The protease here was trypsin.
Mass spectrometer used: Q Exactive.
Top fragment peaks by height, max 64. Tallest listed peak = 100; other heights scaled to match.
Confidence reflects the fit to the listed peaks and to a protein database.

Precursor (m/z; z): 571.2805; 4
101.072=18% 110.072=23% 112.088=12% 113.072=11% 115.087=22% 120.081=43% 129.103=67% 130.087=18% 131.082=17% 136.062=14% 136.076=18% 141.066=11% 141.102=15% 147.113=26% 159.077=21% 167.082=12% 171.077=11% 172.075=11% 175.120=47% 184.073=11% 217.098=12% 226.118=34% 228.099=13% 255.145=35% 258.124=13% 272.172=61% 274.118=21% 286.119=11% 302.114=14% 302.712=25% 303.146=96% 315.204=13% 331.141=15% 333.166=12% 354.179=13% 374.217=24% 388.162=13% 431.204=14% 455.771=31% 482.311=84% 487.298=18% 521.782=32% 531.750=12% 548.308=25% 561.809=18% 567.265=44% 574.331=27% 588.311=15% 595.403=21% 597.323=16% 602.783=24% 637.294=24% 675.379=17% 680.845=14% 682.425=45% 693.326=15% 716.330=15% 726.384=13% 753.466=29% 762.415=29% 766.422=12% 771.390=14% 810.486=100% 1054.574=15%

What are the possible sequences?
RRS[Phospho]NVPAGSGAASASASTSLAQR, high; alternatively RRSNVPAGS[Phospho]GAASASASTSLAQR, very low
These differ only in where the modification sits.

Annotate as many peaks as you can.
imm. Q = 101.072 | imm. R-NH3 = 112.088 | y1 = 175.120 | y3 = 374.217 | b7++ = 431.204 | y4 = 487.298 | b10++ = 531.750 | b11++ = 567.265 | y5 = 574.331 | b12++ = 602.783 | b13-H2O++ = 637.294 | y6 = 675.379 | b5 = 693.326 | b15-H2O++ = 716.330 | y7 = 762.415